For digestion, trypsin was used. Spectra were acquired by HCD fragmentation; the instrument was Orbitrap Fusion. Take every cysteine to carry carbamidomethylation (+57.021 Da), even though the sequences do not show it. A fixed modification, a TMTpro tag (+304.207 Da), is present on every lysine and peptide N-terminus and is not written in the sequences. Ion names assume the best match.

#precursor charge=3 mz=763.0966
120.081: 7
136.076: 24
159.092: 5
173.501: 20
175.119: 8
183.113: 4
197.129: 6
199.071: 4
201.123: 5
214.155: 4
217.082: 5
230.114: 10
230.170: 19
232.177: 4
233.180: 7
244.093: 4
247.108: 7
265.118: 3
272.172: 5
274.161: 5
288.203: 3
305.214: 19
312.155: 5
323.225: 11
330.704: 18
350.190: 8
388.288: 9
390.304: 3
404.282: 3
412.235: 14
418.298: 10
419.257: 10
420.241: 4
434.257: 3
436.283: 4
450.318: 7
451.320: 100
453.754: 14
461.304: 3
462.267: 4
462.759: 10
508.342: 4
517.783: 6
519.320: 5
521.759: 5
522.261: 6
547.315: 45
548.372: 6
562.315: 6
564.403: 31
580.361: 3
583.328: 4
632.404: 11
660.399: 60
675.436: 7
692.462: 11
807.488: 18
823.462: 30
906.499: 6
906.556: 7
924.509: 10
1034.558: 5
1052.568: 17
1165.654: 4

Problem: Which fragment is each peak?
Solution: 136.076 (imm(Y)); 183.113 (LS-H2O internal); 199.071 (SE-H2O internal); 201.123 (LS internal); 217.082 (SE internal); 230.114 (TQ internal); 244.093 (DQ internal); 247.108 (YT-H2O internal); 265.118 (YT internal); 305.214 (whole tag); 419.257 (b1); 451.320 (y1); 519.320 (a2); 547.315 (b2); 564.403 (y2); 632.404 (a3); 660.399 (b3); 675.436 (y3-NH3); 692.462 (y3); 807.488 (y4); 823.462 (b4); 906.499 (b5-H2O); 906.556 (y5); 924.509 (b5); 1034.558 (b6-H2O); 1052.568 (b6); 1165.654 (b7)

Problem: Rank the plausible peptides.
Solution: NQIYTQLSEVDQIK
Conf.: 99%

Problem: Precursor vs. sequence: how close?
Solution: -1.6 ppm, based on a calculated m/z of 763.0978.